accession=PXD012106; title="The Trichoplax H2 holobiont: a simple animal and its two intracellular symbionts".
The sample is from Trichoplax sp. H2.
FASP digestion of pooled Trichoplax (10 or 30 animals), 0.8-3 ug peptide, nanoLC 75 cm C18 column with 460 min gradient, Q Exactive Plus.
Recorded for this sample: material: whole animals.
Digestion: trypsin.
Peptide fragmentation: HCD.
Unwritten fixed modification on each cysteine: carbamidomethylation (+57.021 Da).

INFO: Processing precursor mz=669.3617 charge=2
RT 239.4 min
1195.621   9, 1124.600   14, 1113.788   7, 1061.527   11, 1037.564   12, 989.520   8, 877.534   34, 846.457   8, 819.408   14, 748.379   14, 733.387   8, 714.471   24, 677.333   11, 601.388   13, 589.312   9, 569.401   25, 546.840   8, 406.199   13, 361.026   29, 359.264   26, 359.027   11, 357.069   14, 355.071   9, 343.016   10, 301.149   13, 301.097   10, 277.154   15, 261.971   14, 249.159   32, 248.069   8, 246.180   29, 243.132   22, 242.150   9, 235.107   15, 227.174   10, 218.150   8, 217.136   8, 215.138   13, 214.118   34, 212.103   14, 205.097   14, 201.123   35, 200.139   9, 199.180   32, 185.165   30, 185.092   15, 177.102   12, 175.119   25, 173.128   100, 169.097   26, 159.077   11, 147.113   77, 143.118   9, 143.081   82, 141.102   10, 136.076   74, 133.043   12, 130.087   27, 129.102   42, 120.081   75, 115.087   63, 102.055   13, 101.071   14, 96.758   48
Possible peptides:
1. AAASCYIELIVK (confident)
PTMs: only the fixed ones; Elemental formula: C60H100N14O18S; Calculated monoisotopic mass: 1336.7061 Da; Precursor mass error: +2.1 ppm; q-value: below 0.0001; From protein: Coatomer subunit beta (TRIADDRAFT_22765, B3RRM9); Observed mass: 1336.709 Da
Peak identities:
  102.06 Imm-E
  115.09 a2
  129.10 y1-H2O
  130.09 y1-NH3
  133.04 Imm-C(cam)
  136.08 Imm-Y
  143.08 b2
  147.11 y1
  214.12 b3
  246.18 y2
  301.15 b4
  359.26 y3
  589.31 y10-H2O++
  601.39 y5
  714.47 y6
  877.53 y7
  1037.56 y8
  1124.60 y9
  1195.62 y10